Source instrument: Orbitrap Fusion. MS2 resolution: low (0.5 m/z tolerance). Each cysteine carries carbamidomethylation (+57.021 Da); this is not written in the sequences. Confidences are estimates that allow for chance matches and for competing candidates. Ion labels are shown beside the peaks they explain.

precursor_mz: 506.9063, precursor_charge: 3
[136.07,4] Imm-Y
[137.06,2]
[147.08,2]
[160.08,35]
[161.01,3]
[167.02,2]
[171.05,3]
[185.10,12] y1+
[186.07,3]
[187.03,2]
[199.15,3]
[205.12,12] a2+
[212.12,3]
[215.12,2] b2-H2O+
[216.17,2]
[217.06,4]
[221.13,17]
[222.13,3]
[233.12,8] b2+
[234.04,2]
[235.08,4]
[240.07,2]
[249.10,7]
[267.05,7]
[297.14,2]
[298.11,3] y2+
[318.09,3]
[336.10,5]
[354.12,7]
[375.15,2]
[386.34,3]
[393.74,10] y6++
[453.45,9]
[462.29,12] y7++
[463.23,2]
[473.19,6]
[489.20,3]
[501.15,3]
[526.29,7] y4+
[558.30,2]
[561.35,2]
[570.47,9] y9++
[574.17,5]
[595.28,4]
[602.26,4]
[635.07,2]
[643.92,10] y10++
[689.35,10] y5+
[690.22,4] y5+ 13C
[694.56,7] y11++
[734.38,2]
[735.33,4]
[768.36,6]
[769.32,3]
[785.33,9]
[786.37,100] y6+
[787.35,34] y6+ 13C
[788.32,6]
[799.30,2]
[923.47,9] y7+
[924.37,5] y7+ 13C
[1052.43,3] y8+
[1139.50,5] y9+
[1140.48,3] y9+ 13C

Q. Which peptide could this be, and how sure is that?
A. MTFSEHPYNNLR[+10.0083]
Conf.: almost certain
Other possibilities: none close

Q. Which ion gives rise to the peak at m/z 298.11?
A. At m/z 298.11: y2+, corresponding to the last 2 residues (LR), charge 1+.